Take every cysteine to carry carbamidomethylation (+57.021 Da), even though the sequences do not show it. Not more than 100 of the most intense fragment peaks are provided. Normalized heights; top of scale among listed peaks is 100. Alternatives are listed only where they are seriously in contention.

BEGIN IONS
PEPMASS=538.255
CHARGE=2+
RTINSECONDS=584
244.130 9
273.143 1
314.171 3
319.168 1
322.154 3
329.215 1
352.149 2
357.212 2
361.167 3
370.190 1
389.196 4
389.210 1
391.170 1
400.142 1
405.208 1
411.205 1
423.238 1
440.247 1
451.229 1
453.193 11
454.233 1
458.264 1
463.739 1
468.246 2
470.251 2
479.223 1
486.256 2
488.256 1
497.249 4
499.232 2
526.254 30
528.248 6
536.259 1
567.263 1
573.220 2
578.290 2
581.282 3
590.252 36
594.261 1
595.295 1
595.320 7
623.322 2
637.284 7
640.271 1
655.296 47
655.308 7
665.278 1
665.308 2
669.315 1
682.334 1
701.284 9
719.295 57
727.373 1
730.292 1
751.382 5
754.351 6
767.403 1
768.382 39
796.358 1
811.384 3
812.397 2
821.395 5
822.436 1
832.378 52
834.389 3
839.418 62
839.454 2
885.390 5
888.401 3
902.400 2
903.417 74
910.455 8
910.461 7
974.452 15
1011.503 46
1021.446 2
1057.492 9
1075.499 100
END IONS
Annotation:
322.15: y2
453.19: y3
590.25: y4
719.30: y5
832.38: y6
903.42: y7
974.45: y8
244.13: b3
357.21: b4
486.26: b5
754.35: b7
389.20: y3-CH4SO
526.25: y4-CH4SO
573.22: y4-NH3
655.30: y5-CH4SO
701.28: y5-H2O
768.38: y6-CH4SO
839.42: y7-CH4SO
910.46: y8-CH4SO
468.25: b5-H2O
329.22: a4
1075.50: prec
314.17: int(ALE)
451.23: int(ALEH)
Plausible peptides: {"TAALEHMM[+15.9949]R": 0.98}
PTMs: oxidation on M8; Formula: C43H74N14O14S2; Theoretical neutral mass: 1074.4950 Da; Matched intensity: 77%; Bond coverage: 7 of 8; Neutral mass: 1074.495 Da

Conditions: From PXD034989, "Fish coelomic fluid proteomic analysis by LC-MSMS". Sample conditions: organism: Oncorhynchus mykiss. Proteins were subjected to digestion with trypsin. Mass spectrometer used: timsTOF Pro.